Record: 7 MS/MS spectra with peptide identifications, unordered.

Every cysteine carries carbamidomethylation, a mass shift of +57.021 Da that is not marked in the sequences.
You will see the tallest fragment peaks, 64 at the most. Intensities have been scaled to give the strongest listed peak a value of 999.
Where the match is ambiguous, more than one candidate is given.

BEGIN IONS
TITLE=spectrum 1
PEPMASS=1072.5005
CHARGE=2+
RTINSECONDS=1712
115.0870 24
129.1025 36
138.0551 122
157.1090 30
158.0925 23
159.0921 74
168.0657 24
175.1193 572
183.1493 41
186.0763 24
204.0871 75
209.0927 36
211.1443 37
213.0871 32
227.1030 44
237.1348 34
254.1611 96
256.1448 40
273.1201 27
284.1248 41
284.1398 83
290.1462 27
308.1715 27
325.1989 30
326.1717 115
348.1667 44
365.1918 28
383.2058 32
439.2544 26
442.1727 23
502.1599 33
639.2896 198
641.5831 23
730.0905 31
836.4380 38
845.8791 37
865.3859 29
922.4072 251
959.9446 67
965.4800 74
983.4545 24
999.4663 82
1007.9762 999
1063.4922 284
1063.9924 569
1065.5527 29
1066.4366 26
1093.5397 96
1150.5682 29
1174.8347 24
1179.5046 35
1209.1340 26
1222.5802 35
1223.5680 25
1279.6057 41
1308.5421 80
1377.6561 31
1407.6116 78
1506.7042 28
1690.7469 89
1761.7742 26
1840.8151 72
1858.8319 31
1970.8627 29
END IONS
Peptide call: EPRAPWVEQEGPEYWDR
Probability: 99%
Also possible: none
Explained peaks: [(1007.98, "y16(2+)"), (175.12, "y1"), (1063.99, "prec-NH3(2+)"), (1063.49, "prec-H2O(2+)"), (922.41, "y7"), (639.29, "y4"), (254.16, "internal PR"), (1093.54, "b9"), (1690.75, "y13"), (284.14, "internal PW"), (999.47, "y16-NH3(2+)"), (1308.54, "y10"), (1407.61, "y11"), (965.48, "b8"), (159.09, "immonium W"), (227.10, "b2"), (284.12, "internal EGP"), (1279.61, "b11"), (256.14, "internal PW-CO"), (836.44, "b7"), (845.88, "y13(2+)"), (209.09, "b2-H2O"), (1179.50, "y9"), (1222.58, "b10"), (383.21, "b3"), (325.20, "internal PRA"), (157.11, "y1-H2O"), (1065.55, "a9"), (865.39, "y6"), (365.19, "b3-H2O"), (290.15, "y2"), (273.12, "y2-NH3"), (1761.77, "y14"), (158.09, "y1-NH3")]

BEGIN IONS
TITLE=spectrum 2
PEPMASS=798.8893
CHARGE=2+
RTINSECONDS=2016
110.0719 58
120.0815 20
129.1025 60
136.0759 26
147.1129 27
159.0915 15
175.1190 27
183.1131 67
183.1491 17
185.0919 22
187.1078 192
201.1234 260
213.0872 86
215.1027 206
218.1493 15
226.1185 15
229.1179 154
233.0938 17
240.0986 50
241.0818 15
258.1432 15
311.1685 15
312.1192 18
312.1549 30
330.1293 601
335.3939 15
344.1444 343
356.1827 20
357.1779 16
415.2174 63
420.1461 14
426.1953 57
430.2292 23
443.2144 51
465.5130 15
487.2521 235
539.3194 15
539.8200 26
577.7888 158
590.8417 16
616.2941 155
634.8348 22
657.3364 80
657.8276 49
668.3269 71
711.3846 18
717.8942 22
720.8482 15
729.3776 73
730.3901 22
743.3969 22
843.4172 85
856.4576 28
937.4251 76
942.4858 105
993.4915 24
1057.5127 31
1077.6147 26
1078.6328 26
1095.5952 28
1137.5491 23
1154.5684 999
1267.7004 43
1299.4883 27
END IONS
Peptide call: DVDIPDVNIEGPDAK
Probability: 99%
Also possible: none
Explained peaks: [(1154.57, "y11"), (330.13, "b3"), (201.12, "y2-NH3"), (487.25, "y5"), (215.10, "b2"), (187.11, "a2"), (577.79, "y11(2+)"), (616.29, "y6"), (229.12, "internal DI"), (942.49, "y9"), (213.09, "internal PD"), (843.42, "y8"), (729.38, "y7"), (668.33, "internal PDVNIE"), (415.22, "a4"), (129.10, "y1-H2O"), (426.20, "internal PDVN"), (443.21, "b4"), (1057.51, "y10"), (312.15, "internal PDV"), (147.11, "y1"), (1137.55, "y11-NH3"), (430.23, "y4"), (185.09, "internal PD-CO"), (312.12, "b3-H2O"), (357.18, "internal NIE"), (218.15, "y2")]

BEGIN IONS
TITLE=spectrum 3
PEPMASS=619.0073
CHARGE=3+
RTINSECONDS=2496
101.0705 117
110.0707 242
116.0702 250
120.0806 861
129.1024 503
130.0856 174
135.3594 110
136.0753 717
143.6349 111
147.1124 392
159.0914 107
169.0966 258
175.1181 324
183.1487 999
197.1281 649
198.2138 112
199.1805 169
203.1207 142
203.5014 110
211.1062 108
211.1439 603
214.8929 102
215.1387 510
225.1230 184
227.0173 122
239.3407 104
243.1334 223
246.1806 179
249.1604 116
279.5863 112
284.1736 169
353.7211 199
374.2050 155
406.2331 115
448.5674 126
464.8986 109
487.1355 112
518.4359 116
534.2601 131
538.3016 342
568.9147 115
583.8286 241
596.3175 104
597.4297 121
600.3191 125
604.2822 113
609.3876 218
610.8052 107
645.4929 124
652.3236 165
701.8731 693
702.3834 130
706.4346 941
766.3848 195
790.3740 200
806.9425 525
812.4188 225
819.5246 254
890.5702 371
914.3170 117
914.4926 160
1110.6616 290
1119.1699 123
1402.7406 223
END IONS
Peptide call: [Acetyl]-TVPIYEGYALPHAILR
Probability: 99%
Also possible: none
Explained peaks: [(706.43, "y6"), (136.08, "immonium Y"), (701.87, "y12(2+)"), (806.94, "y14(2+)"), (215.14, "a2"), (890.57, "y8"), (538.30, "y14(3+)"), (175.12, "y1"), (1110.66, "y10"), (819.52, "y7"), (116.07, "a1"), (110.07, "immonium H"), (1402.74, "y12"), (243.13, "b2"), (609.39, "y5"), (353.72, "y6(2+)"), (225.12, "b2-H2O"), (374.21, "internal PIY")]

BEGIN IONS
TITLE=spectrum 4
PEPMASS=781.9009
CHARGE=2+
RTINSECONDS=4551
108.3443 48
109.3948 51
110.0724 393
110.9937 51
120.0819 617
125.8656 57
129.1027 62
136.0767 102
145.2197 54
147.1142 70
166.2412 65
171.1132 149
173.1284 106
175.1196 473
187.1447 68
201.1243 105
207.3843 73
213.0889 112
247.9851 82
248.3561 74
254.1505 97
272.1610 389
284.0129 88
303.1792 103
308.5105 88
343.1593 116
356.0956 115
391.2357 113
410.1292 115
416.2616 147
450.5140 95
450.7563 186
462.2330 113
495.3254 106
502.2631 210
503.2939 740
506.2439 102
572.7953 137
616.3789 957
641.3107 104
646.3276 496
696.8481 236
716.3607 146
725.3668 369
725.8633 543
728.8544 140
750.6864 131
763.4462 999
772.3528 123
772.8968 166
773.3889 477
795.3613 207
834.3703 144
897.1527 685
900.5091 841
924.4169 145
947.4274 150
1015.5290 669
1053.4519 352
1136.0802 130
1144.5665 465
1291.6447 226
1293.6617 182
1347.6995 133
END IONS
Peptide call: LGTFEDHFLSLQR
Probability: 99%
Also possible: none
Explained peaks: [(763.45, "y6"), (616.38, "y5"), (900.51, "y7"), (503.29, "y4"), (1015.53, "y8"), (120.08, "immonium F"), (725.86, "y12(2+) isotope"), (646.33, "y10(2+)"), (773.39, "prec-NH3(2+)"), (175.12, "y1"), (1144.57, "y9"), (110.07, "immonium H"), (272.16, "b3"), (725.37, "y12(2+)"), (696.85, "y11(2+)"), (1291.64, "y10"), (450.76, "y7(2+)"), (772.90, "prec-H2O(2+)"), (947.43, "b8"), (171.11, "b2"), (416.26, "y3"), (716.36, "y12-H2O(2+)"), (572.80, "y9(2+)"), (173.13, "internal LS-CO"), (201.12, "internal LS"), (303.18, "y2"), (254.15, "b3-H2O")]

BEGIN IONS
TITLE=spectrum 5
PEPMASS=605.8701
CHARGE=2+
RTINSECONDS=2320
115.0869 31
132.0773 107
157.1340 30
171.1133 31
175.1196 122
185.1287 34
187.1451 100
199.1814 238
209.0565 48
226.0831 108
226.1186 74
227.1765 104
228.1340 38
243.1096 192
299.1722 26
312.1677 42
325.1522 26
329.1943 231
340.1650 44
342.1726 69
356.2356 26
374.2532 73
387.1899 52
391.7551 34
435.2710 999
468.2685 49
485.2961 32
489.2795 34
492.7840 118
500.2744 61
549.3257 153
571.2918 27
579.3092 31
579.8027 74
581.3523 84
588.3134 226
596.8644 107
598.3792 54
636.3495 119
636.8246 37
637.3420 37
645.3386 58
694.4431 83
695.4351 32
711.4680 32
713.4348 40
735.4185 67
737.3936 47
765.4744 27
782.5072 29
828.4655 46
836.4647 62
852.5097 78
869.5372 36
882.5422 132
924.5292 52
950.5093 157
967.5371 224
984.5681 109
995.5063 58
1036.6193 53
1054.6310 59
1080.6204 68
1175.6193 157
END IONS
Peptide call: ILDSALLRPGR
Probability: 99%
Also possible: none
Explained peaks: [(435.27, "y8(2+)"), (199.18, "a2"), (329.19, "y3"), (967.54, "y9-NH3"), (549.33, "y10(2+)"), (882.54, "b8"), (175.12, "y1"), (492.78, "y9(2+)"), (984.57, "y9"), (596.86, "prec-H2O(2+)"), (227.18, "b2"), (581.35, "y5-NH3"), (694.44, "y6-NH3"), (852.51, "y8-NH3"), (1080.62, "y10-NH3"), (500.27, "b5"), (598.38, "y5"), (1036.62, "b10"), (387.19, "internal LDSA"), (468.27, "y4-NH3"), (312.17, "y3-NH3"), (869.54, "y8"), (185.13, "internal AL"), (391.76, "y7(2+)"), (485.30, "y4"), (711.47, "y6"), (157.13, "internal AL-CO"), (782.51, "y7"), (765.47, "y7-NH3"), (356.24, "y6(2+)")]

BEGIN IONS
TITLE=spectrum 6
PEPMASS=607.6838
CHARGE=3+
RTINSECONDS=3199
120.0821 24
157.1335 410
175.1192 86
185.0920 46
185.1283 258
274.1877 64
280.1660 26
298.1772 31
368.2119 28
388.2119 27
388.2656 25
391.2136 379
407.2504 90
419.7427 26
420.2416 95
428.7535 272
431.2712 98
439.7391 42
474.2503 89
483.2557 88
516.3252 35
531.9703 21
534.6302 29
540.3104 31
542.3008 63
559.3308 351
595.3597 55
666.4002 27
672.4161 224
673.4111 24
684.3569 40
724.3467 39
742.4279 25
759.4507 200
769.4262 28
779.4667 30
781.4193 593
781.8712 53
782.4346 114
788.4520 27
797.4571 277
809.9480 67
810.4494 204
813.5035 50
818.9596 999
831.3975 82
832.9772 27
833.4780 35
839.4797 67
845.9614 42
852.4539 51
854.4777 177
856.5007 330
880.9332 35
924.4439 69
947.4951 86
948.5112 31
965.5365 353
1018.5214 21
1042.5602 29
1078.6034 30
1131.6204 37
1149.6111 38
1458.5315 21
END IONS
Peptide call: LAPLRLDADPSLQR[Deamidated]VR
Probability: 98%
Also possible: none
Explained peaks: [(818.96, "y14(2+)"), (157.13, "a2"), (965.54, "b9"), (559.33, "y4"), (856.50, "y7"), (428.75, "y7(2+)"), (185.13, "b2"), (672.42, "y5"), (810.45, "y14-NH3(2+)"), (759.45, "y6"), (854.48, "y15(2+)"), (431.27, "y3"), (420.24, "y7-NH3(2+)"), (175.12, "y1"), (809.95, "y14-H2O(2+)"), (839.48, "y7-NH3"), (274.19, "y2"), (542.30, "y4-NH3"), (595.36, "internal PLRLD"), (185.09, "internal PS"), (845.96, "y15-NH3(2+)"), (1149.61, "b11"), (1131.62, "b11-H2O"), (833.48, "b8-NH3"), (298.18, "internal PSL"), (948.51, "b9-NH3"), (779.47, "b7"), (1042.56, "y9"), (419.74, "y7-H2O(2+)"), (280.17, "y4(2+)"), (742.43, "y6-NH3")]

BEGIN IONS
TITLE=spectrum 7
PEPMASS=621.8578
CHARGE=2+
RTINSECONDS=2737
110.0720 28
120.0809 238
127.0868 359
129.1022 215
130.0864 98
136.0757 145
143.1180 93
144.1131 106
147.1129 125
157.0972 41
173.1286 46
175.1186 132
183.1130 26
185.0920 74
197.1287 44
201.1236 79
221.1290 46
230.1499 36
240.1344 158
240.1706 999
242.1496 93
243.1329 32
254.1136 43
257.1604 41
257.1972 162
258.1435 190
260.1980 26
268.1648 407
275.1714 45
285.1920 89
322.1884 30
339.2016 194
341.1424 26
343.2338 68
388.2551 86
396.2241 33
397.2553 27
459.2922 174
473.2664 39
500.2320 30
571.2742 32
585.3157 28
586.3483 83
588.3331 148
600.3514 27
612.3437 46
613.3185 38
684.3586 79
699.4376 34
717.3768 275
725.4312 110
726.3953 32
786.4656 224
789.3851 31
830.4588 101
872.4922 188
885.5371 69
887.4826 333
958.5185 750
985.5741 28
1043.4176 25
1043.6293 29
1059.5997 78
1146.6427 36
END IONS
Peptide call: [Carbamyl]-KLAGLEEALQK
Probability: 98%
Also possible: none
Explained peaks: [(958.52, "y9"), (268.16, "b2-NH3"), (887.48, "y8"), (717.38, "y6"), (129.10, "y1-H2O"), (339.20, "b3-NH3"), (258.14, "y2-NH3"), (459.29, "y4"), (257.20, "a2"), (588.33, "y5"), (147.11, "y1"), (144.11, "a1"), (830.46, "y7"), (130.09, "y1-NH3"), (242.15, "internal LQ"), (285.19, "b2"), (388.26, "y3"), (275.17, "y2"), (257.16, "y2-H2O"), (396.22, "b4-NH3"), (243.13, "internal LE")]

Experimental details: Sample from Homo sapiens. The fragments were produced by HCD.